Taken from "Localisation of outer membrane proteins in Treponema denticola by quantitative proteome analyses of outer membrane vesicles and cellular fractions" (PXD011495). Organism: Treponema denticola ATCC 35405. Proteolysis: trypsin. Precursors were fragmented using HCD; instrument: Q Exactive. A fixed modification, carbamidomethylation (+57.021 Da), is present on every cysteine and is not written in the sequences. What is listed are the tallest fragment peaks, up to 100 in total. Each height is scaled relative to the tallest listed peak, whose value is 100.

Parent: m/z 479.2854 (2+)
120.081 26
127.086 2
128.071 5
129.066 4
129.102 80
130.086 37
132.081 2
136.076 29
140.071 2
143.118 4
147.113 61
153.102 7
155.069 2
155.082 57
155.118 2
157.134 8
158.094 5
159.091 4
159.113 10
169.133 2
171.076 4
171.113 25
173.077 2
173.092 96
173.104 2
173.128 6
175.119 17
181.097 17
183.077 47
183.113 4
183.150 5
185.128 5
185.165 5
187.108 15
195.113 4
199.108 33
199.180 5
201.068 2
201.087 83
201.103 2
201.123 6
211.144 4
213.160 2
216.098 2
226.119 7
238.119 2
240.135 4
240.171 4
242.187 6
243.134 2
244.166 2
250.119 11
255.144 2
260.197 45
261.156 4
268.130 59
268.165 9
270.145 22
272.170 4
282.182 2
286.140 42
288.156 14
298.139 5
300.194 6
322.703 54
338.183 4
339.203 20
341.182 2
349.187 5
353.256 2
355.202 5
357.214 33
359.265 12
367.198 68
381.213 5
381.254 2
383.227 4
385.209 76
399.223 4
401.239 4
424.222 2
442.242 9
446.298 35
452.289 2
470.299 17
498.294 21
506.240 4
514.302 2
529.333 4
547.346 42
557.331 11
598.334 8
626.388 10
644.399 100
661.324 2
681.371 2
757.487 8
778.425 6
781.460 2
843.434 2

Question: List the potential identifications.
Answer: EALPTSVIK - 99%

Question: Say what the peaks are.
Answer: 147.113 y1, 260.197 y2, 359.265 y3, 446.298 y4, 547.346 y5, 644.399 y6, 322.703 y6++, 757.487 y7, 201.087 b2, 129.102 y1-H2O, 130.086 y1-NH3, 242.187 y2-H2O, 529.333 y5-H2O, 626.388 y6-H2O, 183.077 b2-H2O, 173.092 a2, 268.130 internal PTS-H2O, 270.145 internal TSV-H2O, 282.182 internal ALP, 286.140 internal PTS, 288.156 internal TSV, 300.194 internal SVI, 383.227 internal ALPT, 385.209 internal PTSV, 399.223 internal LPTS, 401.239 internal TSVI, 498.294 internal PTSVI

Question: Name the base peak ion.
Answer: The ion y6 gives the peak at m/z 644.399; it corresponds to the last 6 residues (PTSVIK), charge 1+.

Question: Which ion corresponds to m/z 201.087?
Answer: m/z 201.087 represents b2, namely the first 2 residues (EA), charge 1+.

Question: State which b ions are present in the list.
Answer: b2.

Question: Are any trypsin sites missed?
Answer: No, none.